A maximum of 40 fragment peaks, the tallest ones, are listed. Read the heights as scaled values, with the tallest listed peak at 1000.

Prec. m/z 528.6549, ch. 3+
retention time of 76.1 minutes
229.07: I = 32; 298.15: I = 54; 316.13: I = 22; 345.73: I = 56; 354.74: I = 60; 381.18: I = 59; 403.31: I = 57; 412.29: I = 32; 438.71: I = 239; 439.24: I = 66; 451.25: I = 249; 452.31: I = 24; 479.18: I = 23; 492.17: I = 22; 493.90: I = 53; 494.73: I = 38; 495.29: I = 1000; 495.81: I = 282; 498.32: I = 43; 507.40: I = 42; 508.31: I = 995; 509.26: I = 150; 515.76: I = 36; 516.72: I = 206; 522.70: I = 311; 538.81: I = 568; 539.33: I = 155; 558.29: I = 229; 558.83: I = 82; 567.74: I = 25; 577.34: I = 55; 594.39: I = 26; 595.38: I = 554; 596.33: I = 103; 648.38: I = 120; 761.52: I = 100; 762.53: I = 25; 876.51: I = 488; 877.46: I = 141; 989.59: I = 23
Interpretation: [TMTpro]-LTEIDLSGK[TMTpro] (confidence 0.99)
Chemical formula: C58[13C]14H124N12[15N]4O22
Calculated monoisotopic mass: 1582.9427 Da
Precursor mass error: +0.1 ppm
Backbone bonds with an ion: 6 of 8
Source protein: Long-chain-fatty-acid--CoA ligase (KY5_0297c, A0A291Q1D9)
Protein's organism: Streptomyces formicae
Labelled peaks:
- 495.29: b6++
- 508.31: y2+
- 538.81: b7++
- 595.38: y3+
- 876.51: b5+
- 522.70: prec-H2O+++
- 451.25: y1+
- 438.71: b5++
- 558.29: b8-H2O++
- 509.26: y2+ iso1
- 877.46: b5+ iso1
- 648.38: b3+
- 596.33: y3+ iso1
- 761.52: b4+
- 354.74: y4++
- 381.18: b4++
- 403.31: y5-H2O++
- 345.73: y4-H2O++
- 577.34: y3-H2O+
- 298.15: y3++
- 412.29: y5++
- 762.53: b4+ iso1
- 452.31: y1+ iso1
- 989.59: b6+

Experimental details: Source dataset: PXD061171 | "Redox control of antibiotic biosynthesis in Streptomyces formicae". Organism of origin: Streptomyces formicae. The proteins underwent trypsin digestion. Recorded with CID fragmentation (instrument: Orbitrap Eclipse). Fragment tolerance: 0.5 m/z.